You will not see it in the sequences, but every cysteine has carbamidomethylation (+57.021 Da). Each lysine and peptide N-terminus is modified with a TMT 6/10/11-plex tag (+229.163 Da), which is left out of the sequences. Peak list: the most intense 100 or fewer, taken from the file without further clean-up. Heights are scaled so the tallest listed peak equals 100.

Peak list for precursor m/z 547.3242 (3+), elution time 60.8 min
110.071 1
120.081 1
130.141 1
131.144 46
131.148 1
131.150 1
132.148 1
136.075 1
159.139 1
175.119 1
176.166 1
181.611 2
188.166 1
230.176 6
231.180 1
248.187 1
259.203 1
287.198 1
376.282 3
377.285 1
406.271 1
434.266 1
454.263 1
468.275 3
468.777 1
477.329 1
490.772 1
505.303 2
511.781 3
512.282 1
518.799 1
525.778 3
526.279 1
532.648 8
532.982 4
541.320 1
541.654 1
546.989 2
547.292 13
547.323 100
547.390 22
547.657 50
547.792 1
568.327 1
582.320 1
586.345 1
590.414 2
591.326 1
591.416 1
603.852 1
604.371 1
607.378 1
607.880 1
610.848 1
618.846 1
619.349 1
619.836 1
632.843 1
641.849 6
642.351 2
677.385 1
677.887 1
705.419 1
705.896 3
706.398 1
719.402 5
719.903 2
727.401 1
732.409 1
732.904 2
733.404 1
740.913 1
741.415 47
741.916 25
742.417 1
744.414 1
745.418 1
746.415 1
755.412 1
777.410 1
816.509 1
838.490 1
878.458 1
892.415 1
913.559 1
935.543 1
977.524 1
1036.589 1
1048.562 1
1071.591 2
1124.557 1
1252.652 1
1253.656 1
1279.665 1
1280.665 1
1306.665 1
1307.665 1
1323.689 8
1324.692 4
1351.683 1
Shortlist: {"GFAVTPPELTK, carrying a sodium ion in place of a proton (+21.982 Da) at an undetermined site": 0.90}
Assigned peaks: 120.081 imm. F; 130.141 tag reporter; 131.144 tag reporter; 131.148 tag reporter; 131.150 tag reporter; 132.148 tag reporter M+1; 259.203 a1; 287.198 y3-NH3^2+; 376.282 y1; 377.285 y1 M+1; 406.271 a2; 434.266 b2; 468.275 y6^2+; 468.777 y6^2+ M+1; 477.329 y2; 505.303 b3; 518.799 y7^2+; 541.320 p-H2O^3+; 541.654 p-H2O^3+ M+1; 547.323 p^3+; 547.657 p^3+ M+1; 568.327 y8^2+; 590.414 y3; 591.416 y3 M+1; 603.852 y9^2+; 604.371 b4; 677.385 y10^2+; 677.887 y10^2+ M+1; 705.419 b5; 838.490 y5; 935.543 y6; 1036.589 y7

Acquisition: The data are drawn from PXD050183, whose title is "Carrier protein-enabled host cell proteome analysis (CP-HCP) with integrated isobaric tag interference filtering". Source organism: Escherichia coli. Recorded for this sample: strain: DH5-alpha; material: cell lysate digest; medium: LB broth. The protease used was trypsin. Run on Orbitrap Fusion, fragmented with HCD.